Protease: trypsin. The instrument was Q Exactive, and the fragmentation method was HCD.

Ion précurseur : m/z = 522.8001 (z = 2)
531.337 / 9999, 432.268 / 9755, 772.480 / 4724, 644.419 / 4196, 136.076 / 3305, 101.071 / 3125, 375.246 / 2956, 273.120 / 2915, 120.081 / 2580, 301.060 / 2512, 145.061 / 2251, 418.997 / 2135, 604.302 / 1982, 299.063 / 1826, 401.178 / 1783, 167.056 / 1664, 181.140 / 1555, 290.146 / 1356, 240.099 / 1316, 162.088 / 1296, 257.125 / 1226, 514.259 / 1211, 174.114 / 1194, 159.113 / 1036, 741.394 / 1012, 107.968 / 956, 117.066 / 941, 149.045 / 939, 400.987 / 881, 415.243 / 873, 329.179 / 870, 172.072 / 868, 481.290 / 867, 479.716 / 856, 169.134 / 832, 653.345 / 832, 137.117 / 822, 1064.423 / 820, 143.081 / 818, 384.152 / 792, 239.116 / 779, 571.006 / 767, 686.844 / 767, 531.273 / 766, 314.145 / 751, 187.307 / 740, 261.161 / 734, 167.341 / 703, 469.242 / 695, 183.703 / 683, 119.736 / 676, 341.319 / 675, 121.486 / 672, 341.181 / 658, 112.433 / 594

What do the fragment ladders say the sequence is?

The precursor sits at m/z 522.8001 with charge 2+, so the neutral mass is 1043.586 Da.

y ladder, read from the C-terminal end, beginning with water plus a proton (19.018):
y1 181.140: +162.122 = R(+6.02)
y3 375.246: +194.106 = a mass that would fit P + P
y4 432.268: +57.022 = G
y5 531.337: +99.069 = V
y6 644.419: +113.082 = L/I
y7 772.480: +128.061 = Q
From the final y ion to the whole peptide (MH+): 272.11 = a stretch that the mass alone does not identify

b ladder (N-terminus first), start = proton (1.007):
b2 145.061: +144.054 = maybe G + S; order not shown
b3 273.120: +128.059 = Q
b4 401.178: +128.058 = Q
b5 514.259: +113.081 = L/I

Partial sequence: (144.054 Da)QQLVG(194.106 Da)R[Label:13C(6)]. L = Leu or Ile.

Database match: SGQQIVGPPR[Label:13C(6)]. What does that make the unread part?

SG weighs 144.053, for the gap of 144.054.
PP weighs 194.106, for the gap of 194.106.
Its calculated mass is 1043.582 Da, and the precursor gives 1043.586.

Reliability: 99%
Interpreted peaks:
181.140 y1
375.246 y3
432.268 y4
531.337 y5
644.419 y6
772.480 y7
145.061 b2
273.120 b3
401.178 b4
514.259 b5
415.243 y4-NH3
384.152 b4-NH3
117.066 a2
257.125 internal-QQ
314.145 internal-GQQ
101.071 Imm-Q